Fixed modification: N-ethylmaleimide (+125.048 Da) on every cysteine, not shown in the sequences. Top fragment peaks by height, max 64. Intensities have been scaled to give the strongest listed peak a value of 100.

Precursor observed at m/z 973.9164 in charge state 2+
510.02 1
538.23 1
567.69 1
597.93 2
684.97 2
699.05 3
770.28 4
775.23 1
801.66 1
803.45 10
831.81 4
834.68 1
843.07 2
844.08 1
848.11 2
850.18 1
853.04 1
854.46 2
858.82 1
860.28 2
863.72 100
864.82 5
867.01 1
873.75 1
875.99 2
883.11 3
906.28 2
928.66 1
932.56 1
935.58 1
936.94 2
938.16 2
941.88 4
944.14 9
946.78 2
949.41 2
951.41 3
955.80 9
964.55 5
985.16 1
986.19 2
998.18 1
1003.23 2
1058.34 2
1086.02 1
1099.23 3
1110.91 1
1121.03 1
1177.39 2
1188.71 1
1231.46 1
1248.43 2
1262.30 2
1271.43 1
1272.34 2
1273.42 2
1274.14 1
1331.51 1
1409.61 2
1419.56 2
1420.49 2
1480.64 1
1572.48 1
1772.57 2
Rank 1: GYPGYM(ox)YTDLATMYER
Confidence in the match: 99%
Other possibilities: none
Modifications: oxidation on M6
Chemical formula: C87H123N19O28S2
Calculated monoisotopic mass: 1945.8226 Da
Error: -2.3 ppm
Measured neutral mass: 1945.818 Da
Order taken from the database: G1-Y2, P3-Y5, T8-D9, T12-R16
Annotation: y14++ (863.72), y6 (770.28), y5 (699.05), y9 (1099.23), y7 (883.11), y11 (1409.61), y10 (1262.30), b11 (1248.43)

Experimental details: Protein cleavage by trypsin. Fragment spectra were generated by CID and measured on Orbitrap Fusion Lumos. Low-resolution MS/MS; allow 0.5 m/z on fragment masses.